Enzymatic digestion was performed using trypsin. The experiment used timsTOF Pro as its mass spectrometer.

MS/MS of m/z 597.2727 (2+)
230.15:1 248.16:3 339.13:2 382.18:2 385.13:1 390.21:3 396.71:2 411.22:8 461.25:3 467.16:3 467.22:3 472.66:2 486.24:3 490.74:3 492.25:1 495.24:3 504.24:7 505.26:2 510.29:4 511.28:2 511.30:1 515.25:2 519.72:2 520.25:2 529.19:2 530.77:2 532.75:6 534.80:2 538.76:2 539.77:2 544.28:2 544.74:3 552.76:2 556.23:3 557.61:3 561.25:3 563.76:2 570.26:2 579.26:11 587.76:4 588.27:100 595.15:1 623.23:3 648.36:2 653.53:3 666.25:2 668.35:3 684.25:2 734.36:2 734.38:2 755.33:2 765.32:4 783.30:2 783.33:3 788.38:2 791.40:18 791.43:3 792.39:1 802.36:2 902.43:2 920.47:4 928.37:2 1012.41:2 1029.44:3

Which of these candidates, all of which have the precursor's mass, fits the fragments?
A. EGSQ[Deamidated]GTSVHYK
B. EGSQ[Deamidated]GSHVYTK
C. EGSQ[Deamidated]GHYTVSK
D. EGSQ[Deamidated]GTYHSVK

EGSQ[Deamidated]GSHVYTK, listed as B. b and y ion matches: 4 for A, 9 for B, 4 for C and 4 for D.

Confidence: fairly high, 95%
What each peak is: 248.16 is y(2) | 411.22 is y(3) | 510.29 is y(4) | 734.38 is y(6) | 791.40 is y(7) | 504.24 is y(9) 2+ | 532.75 is y(10) 2+ | 684.25 is b(7) | 783.33 is b(8) | 902.43 is y(8)-H2O | 495.24 is y(9)-H2O 2+ | 385.13 is b(4)-H2O | 529.19 is b(6)-H2O | 666.25 is b(7)-H2O | 765.32 is b(8)-H2O | 928.37 is b(9)-H2O | 1029.44 is b(10)-H2O | 588.27 is p-H2O 2+